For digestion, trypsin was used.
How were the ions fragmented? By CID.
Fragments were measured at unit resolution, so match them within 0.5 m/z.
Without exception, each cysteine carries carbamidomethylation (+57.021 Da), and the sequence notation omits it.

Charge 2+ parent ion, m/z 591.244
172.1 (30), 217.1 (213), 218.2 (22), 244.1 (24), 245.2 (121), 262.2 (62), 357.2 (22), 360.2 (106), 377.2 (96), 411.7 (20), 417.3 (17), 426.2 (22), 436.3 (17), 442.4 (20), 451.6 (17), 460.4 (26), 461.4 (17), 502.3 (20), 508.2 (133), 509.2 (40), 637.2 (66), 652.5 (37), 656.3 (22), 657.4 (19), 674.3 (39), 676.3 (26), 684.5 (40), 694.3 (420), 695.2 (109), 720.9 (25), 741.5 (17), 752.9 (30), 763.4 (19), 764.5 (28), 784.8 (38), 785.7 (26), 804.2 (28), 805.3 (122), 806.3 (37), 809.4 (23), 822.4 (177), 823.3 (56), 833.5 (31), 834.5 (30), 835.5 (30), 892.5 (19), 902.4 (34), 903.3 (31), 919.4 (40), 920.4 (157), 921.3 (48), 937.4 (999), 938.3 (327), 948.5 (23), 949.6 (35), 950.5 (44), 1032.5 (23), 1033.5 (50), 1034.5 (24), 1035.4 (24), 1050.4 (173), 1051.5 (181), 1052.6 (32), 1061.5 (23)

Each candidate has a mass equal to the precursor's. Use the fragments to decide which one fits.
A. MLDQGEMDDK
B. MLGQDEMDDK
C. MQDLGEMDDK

Answer: A
Matched b and y fragment ions: 15 for A, 11 for B and 11 for C.

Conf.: 0.99
Fragment assignments: 262.2 [y(2)], 377.2 [y(3)], 508.2 [y(4)], 637.2 [y(5)], 694.3 [y(6)], 822.4 [y(7)], 411.7 [y(7)^2+], 937.4 [y(8)], 1050.4 [y(9)], 245.2 [b(2)], 360.2 [b(3)], 674.3 [b(6)], 805.3 [b(7)], 920.4 [b(8)], 1035.4 [b(9)], 244.1 [y(2)-18], 676.3 [y(6)-18], 919.4 [y(8)-18], 1032.5 [y(9)-18], 1033.5 [y(9)-17], 656.3 [b(6)-18], 902.4 [b(8)-18], 217.1 [a(2)], 509.2 [y(4) iso1], 695.2 [y(6) iso1], 806.3 [b(7) iso1], 823.3 [y(7) iso1], 921.3 [b(8) iso1], 938.3 [y(8) iso1], 1034.5 [y(9)-17 iso1]